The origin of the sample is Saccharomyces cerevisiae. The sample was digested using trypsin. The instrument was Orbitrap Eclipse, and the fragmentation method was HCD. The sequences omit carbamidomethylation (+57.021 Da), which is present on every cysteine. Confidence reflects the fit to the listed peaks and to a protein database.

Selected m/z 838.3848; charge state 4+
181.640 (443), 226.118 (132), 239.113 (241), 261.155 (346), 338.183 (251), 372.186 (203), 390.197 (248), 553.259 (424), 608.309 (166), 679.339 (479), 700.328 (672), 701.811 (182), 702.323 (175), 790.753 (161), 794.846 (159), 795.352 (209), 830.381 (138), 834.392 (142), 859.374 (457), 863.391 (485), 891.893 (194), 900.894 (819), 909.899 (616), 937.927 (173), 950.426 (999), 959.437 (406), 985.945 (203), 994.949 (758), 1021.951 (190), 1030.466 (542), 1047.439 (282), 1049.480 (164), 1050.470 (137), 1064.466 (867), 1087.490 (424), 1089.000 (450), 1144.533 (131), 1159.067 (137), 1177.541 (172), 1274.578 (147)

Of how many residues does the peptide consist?
It contains 29 residues.

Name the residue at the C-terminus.
It is lysine (K).

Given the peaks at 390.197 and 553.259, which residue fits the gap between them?
The residue mass of tyrosine (Y) is 163.063, which matches the gap of 163.062.

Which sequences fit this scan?
EIVEHAPGTDTHDWETVAANLNSYFYENK (0.99)

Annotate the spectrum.
261.155 y2 +NK, 390.197 y3 +E, 553.259 y4 +Y, 700.328 y5 +F, 863.391 y6 +Y, 950.426 y7 +S, 1064.466 y8 +N, 1177.541 y9 +L, 679.339 b6, 1049.480 b10, 701.811 b13 2+ +THD, 794.846 b14 2+ +W, 859.374 b15 2+ +E, 909.899 b16 2+ +T, 959.437 b17 2+ +V, 994.949 b18 2+ +A, 1030.466 b19 2+ +A, 1087.490 b20 2+ +N, 372.186 y3-H2O, 1047.439 y8-NH3, 900.894 b16-H2O 2+, 985.945 b18-H2O 2+, 226.118 int(APG), 239.113 int(TH), 795.352 b14 2+ iso1

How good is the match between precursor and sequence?
By calculation the m/z is 838.3864, which means an error of -1.9 ppm.

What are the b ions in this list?
b6, b10, b13, b14, b15, b16, b17, b18, b19 and b20.